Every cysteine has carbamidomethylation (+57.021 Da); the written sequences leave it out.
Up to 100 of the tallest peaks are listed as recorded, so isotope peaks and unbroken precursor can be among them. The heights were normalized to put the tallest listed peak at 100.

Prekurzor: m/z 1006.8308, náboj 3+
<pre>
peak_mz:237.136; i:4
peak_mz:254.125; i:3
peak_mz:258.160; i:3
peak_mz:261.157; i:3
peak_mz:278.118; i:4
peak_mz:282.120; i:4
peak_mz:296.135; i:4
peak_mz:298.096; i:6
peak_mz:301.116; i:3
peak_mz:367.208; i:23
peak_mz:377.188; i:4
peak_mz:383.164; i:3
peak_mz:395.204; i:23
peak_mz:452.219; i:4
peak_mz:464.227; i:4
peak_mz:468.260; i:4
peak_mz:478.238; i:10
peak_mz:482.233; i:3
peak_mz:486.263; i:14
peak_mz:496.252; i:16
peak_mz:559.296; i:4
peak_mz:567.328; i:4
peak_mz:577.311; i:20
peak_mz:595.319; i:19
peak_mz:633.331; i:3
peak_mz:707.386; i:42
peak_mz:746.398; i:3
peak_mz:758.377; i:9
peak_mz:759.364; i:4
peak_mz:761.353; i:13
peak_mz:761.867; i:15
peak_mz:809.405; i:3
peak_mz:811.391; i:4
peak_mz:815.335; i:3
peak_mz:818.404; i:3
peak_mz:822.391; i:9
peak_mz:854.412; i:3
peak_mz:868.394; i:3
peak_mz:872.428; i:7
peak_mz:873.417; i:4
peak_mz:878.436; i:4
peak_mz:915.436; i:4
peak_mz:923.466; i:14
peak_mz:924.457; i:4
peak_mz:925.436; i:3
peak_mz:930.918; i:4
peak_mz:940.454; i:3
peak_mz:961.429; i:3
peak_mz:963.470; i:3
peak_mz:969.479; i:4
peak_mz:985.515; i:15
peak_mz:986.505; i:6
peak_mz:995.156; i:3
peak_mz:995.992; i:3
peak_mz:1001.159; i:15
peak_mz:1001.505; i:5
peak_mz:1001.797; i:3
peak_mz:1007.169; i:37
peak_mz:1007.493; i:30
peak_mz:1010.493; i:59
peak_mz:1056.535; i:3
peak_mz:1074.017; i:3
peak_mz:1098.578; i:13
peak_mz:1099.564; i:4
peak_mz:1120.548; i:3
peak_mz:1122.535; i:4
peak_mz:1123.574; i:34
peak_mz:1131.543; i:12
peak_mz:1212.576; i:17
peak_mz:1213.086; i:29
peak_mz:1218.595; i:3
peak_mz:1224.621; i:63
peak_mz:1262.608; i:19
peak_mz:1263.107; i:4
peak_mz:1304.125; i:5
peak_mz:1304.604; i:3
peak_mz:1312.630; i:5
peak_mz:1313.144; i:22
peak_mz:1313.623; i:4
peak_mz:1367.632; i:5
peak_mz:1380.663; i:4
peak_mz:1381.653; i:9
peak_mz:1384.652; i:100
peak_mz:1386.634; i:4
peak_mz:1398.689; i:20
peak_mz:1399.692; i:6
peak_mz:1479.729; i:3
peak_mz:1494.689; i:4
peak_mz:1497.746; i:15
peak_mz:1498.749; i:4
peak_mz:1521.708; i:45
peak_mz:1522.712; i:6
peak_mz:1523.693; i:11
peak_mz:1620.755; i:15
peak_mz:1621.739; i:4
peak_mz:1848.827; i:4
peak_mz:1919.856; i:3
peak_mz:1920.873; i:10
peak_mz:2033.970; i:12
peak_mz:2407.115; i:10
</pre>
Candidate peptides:
- ISGHTVYNLLANDVHCTLSTDNGTLFR, probability 99%
Mass error: +1.3 ppm | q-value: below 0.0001 | Protein: Adenosine deaminase domain-containing protein (SMACR_07113, A0A8S8ZWW9) | Species: Sordaria macrospora | Observed mass: 3017.471 Da | Residues the ladder does not order: I1-H4, T20-D21, N22-R27
Ions assigned: [(707.386, "y6"), (923.466, "y8"), (1010.493, "y9"), (1123.574, "y10"), (1224.621, "y11"), (1384.652, "y12"), (1521.708, "y13"), (761.353, "y13²⁺"), (1620.755, "y14"), (868.394, "y15²⁺"), (925.436, "y16²⁺"), (1920.873, "y17"), (2033.970, "y18"), (1074.017, "y19²⁺"), (1212.576, "y21²⁺"), (1312.630, "y23²⁺"), (395.204, "b4"), (496.252, "b5"), (595.319, "b6"), (758.377, "b7"), (872.428, "b8"), (985.515, "b9"), (1098.578, "b10"), (1398.689, "b13"), (1497.746, "b14"), (1367.632, "y12-NH3"), (1122.535, "y20-NH3²⁺"), (2407.115, "y21-NH3"), (1304.125, "y23-NH3²⁺"), (377.188, "b4-H2O"), (478.238, "b5-H2O"), (577.311, "b6-H2O"), (854.412, "b8-H2O"), (633.331, "b12-H2O²⁺"), (1380.663, "b13-H2O"), (1381.653, "b13-NH3"), (1479.729, "b14-H2O"), (809.405, "b15-NH3²⁺"), (995.992, "b18-H2O²⁺"), (367.208, "a4"), (468.260, "a5"), (567.328, "a6"), (1001.159, "prec-NH3³⁺"), (237.136, "VH internal"), (261.157, "LF internal"), (282.120, "SGH internal"), (296.135, "GHT internal"), (298.096, "HC internal"), (301.116, "AND internal"), (1213.086, "y21²⁺ isotope"), (1399.692, "b13 isotope"), (1498.749, "b14 isotope"), (1522.712, "y13 isotope")]

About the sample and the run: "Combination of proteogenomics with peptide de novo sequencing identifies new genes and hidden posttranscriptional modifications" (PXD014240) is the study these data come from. The specimen is from Sordaria macrospora. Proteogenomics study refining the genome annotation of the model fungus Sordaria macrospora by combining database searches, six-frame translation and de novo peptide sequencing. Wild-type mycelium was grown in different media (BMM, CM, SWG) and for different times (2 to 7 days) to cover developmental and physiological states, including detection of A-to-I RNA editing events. Recorded for this sample: strain: R19027 (wild type); genotype: wild type; genome: PRJNA391581; material: mycelium; time: 7 days; medium: BMM liquid medium; method: trypsin digestion, pH 8. Peptides were generated by digestion with trypsin.